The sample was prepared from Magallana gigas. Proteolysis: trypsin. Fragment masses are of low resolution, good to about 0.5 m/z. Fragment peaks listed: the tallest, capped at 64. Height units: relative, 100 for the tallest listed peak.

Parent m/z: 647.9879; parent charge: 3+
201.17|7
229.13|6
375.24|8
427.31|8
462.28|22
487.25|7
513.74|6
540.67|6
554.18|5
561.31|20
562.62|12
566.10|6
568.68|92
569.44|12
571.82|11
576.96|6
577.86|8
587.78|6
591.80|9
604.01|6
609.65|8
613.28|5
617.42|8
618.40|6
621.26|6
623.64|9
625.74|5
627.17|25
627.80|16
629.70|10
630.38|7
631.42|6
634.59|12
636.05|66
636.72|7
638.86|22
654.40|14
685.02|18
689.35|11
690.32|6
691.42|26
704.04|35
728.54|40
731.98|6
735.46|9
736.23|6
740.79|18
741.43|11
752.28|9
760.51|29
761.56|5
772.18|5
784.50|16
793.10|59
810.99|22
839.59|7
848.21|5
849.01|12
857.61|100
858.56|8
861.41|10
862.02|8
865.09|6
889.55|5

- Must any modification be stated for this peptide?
  The answer is no.

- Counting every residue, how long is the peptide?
  It contains 17 residues.

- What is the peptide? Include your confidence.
  DLEESTLQHEAQVSSLR, very strong, 99%

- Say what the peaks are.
  201.17 [a2] | 229.13 [b2] | 375.24 [y3] | 462.28 [y4] | 487.25 [b4] | 513.74 [y9^2] | 561.31 [y5] | 577.86 [y10^2] | 591.80 [b10^2] | 627.17 [b11^2] | 634.59 [y11^2] | 685.02 [y12^2] | 689.35 [y6] | 690.32 [y6 M+1] | 691.42 [b12^2] | 728.54 [y13^2] | 740.79 [b13^2] | 760.51 [y7] | 761.56 [y7 M+1] | 793.10 [y14^2] | 857.61 [y15^2] | 889.55 [y8]